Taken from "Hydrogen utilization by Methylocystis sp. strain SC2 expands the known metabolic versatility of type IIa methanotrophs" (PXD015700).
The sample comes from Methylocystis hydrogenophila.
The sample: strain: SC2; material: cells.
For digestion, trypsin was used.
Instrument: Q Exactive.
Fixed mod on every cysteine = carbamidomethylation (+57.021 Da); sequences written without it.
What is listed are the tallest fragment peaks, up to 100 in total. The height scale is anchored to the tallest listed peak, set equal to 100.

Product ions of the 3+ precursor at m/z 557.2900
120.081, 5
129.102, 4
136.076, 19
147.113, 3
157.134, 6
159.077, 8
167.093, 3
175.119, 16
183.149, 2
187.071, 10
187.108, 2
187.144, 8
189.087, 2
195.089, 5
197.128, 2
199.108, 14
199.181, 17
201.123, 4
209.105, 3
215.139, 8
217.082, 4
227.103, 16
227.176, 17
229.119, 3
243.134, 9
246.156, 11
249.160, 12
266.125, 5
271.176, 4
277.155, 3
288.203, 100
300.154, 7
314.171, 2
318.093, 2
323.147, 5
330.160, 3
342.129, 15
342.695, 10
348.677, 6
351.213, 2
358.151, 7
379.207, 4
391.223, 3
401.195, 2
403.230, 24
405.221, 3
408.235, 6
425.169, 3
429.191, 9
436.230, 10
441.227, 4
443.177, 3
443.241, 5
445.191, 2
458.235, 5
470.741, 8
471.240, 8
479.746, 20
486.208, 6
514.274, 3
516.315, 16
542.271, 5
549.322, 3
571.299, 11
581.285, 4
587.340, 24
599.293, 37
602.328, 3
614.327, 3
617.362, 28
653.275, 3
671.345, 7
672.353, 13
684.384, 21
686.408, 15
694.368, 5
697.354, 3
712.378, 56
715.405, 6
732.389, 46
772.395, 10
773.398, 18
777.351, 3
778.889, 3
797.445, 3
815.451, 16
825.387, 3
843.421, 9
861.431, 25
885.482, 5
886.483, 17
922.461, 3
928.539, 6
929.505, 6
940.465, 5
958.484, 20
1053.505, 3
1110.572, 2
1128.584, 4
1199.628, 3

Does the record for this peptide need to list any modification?
Negative.

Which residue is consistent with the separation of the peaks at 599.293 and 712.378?
They sit 113.085 apart, and that matches leucine or isoleucine (L/I) (residue mass 113.084).

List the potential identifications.
IYGHAGLPEDTIDIR 0.99

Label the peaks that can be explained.
| m/z | ion |
|---|---|
| 136.076 | Y immonium |
| 167.093 | internal-GH-CO |
| 175.119 | y1 |
| 187.144 | internal-TI-CO |
| 189.087 | internal-DT-CO |
| 195.089 | internal-GH |
| 197.128 | internal-TI-H2O |
| 199.108 | internal-PE-CO |
| 201.123 | internal-ID-CO |
| 209.105 | internal-HA |
| 215.139 | internal-TI |
| 217.082 | internal-DT |
| 227.103 | internal-PE |
| 229.119 | internal-ID |
| 249.160 | a2 |
| 266.125 | internal-GHA |
| 271.176 | y2-NH3 |
| 277.155 | b2 |
| 288.203 | y2 |
| 300.154 | b6++ |
| 323.147 | internal-GHAG |
| 342.129 | internal-PED |
| 358.151 | internal-YGH |
| 379.207 | internal-HAGL |
| 403.230 | y3 |
| 405.221 | b8++ |
| 429.191 | internal-YGHA |
| 443.177 | internal-PEDT |
| 443.241 | a4 |
| 445.191 | internal-DTID |
| 470.741 | y8-H2O++ |
| 471.240 | b4 |
| 479.746 | y8++ |
| 514.274 | a5 |
| 516.315 | y4 |
| 542.271 | b5 |
| 571.299 | a6 |
| 581.285 | b6-H2O |
| 599.293 | b6 |
| 617.362 | y5 |
| 684.384 | a7 |
| 694.368 | b7-H2O |
| 697.354 | y13++ |
| 712.378 | b7 |
| 732.389 | y6 |
| 778.889 | y14++ |
| 843.421 | y7-H2O |
| 861.431 | y7 |
| 940.465 | y8-H2O |
| 958.484 | y8 |
| 1053.505 | b10 |
| 1110.572 | y10-H2O |
| 1128.584 | y10 |
| 1199.628 | y11 |
Probably mixed in: LLLTGGVPDAR, charge 2, m/z 556.33; its peaks: b2 227.176, y2 246.156, y4 458.235, y6 614.327, y7 671.345, y8 772.395, y9 885.482